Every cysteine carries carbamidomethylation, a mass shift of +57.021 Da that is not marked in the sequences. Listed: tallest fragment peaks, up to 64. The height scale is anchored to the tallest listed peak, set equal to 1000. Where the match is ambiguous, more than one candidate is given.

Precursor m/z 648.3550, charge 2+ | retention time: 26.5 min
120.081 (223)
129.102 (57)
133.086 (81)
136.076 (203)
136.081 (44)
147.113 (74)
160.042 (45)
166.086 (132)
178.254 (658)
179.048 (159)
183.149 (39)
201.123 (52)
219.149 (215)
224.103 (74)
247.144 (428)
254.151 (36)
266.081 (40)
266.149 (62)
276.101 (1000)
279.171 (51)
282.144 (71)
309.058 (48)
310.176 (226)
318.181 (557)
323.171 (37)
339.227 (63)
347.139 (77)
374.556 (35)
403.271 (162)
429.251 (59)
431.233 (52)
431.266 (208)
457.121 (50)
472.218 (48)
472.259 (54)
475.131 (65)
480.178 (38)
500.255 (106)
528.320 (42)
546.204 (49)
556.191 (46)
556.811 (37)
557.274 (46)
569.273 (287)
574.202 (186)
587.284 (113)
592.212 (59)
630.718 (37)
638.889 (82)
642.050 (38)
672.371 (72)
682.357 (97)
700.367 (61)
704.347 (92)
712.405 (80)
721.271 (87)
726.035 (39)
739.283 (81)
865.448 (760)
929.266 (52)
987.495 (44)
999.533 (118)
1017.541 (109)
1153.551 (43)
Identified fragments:
- 865.448: y8
- 318.181: b3
- 247.144: b2
- 120.081: immonium F
- 219.149: a2
- 431.266: b4
- 403.271: a4
- 166.086: y1
- 999.533: b10-H2O
- 587.284: int PPSFAS
- 1017.541: b10
- 712.405: b7
- 282.144: int PPS
- 429.251: int FAIP
- 279.171: y2
- 528.320: b5
Rank 1: VFAIPPSFASIF
Confidence in the match: high
Mods: none
Theoretical neutral mass: 1294.6962 Da
Bond coverage: 7 of 11
Measured neutral mass: 1294.695 Da
Order not fixed by the main ion series: V1-F2, P6-S7, F8-S10

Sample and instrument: organism=Homo sapiens. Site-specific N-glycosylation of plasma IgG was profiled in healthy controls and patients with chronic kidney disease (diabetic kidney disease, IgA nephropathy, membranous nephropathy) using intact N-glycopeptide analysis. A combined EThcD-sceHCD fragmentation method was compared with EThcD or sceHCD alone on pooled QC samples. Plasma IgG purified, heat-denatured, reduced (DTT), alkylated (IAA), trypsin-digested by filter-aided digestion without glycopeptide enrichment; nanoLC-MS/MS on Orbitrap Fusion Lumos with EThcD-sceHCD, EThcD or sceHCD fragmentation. Sample details: material: blood plasma IgG; clinical group: healthy control. Digestion of the proteins employed trypsin. Setup: Orbitrap Fusion Lumos, HCD.